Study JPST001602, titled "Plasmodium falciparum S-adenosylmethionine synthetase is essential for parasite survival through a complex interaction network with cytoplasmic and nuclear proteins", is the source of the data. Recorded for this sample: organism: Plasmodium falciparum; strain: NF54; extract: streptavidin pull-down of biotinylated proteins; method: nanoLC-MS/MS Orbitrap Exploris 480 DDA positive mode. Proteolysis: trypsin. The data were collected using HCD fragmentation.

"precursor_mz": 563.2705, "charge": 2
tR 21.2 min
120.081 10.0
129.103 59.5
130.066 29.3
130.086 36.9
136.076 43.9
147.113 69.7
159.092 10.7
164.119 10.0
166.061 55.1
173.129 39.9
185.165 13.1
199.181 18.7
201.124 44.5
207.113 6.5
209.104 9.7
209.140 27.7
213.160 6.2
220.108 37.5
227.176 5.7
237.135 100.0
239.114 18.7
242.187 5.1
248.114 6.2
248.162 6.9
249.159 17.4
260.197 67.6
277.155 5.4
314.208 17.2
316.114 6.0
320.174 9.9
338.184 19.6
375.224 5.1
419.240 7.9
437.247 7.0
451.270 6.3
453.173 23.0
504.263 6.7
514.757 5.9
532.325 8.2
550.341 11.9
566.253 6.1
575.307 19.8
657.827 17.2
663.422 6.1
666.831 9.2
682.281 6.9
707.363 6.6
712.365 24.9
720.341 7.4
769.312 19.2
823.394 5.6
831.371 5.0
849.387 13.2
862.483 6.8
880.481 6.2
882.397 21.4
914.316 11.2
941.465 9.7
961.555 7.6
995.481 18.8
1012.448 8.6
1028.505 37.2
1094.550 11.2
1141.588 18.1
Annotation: 129.103 y1-H2O, 130.086 y1-NH3, 136.076 imm. Y, 147.113 y1, 248.162 y2, 249.159 a2, 277.155 b2, 720.341 y6, 831.371 y7-H2O, 849.387 y7, 1012.448 y8
Assignment: IYELDEDTK
Match probability: 99%
Calculated monoisotopic mass: 1124.5237 Da | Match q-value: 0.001 | Stretches of unproven order: L4-D7